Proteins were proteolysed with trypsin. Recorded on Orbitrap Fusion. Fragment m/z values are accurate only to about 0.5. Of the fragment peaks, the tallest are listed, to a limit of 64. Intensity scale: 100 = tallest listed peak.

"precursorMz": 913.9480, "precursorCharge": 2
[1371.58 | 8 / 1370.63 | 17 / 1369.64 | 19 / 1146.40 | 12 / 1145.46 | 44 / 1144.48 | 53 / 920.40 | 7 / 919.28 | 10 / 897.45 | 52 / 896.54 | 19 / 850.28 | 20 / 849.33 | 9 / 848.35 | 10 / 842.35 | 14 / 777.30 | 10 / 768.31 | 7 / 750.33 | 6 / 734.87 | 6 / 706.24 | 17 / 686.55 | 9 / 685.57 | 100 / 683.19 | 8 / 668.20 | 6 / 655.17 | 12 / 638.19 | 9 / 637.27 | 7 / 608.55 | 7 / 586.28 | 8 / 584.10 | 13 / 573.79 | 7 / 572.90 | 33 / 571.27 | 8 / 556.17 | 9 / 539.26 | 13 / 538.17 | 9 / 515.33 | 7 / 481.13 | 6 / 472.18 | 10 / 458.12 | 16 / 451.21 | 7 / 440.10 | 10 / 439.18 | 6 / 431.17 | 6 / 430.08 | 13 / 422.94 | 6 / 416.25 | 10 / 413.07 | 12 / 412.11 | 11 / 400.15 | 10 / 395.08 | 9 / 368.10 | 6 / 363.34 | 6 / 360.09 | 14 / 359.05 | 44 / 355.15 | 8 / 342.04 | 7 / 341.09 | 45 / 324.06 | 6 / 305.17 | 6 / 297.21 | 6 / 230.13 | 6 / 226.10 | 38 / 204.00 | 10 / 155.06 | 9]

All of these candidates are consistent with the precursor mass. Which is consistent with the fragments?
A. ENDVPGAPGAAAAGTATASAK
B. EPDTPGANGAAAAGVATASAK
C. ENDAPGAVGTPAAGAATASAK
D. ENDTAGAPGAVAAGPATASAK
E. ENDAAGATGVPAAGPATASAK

The answer is A, ENDVPGAPGAAAAGTATASAK. Per candidate, the matched b and y ions number 16 for A, 4 for B, 8 for C, 6 for D and 6 for E.

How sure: very strong, 99%
Annotated peaks:
* 226.10 = b2-18
* 305.17 = y3
* 341.09 = b3-18
* 359.05 = b3
* 360.09 = b3 M+1
* 430.08 = a4
* 440.10 = b4-18
* 451.21 = y11-18^2
* 458.12 = b4
* 515.33 = y13-18^2
* 538.17 = b5-17
* 572.90 = y14^2
* 584.10 = a6
* 637.27 = y16^2
* 655.17 = a7
* 683.19 = b7
* 685.57 = y17^2
* 706.24 = y8
* 734.87 = y18^2
* 777.30 = y9
* 848.35 = y10
* 919.28 = y11
* 920.40 = y11 M+1
* 1144.48 = y14
* 1145.46 = y14 M+1
* 1369.64 = y17
* 1370.63 = y17 M+1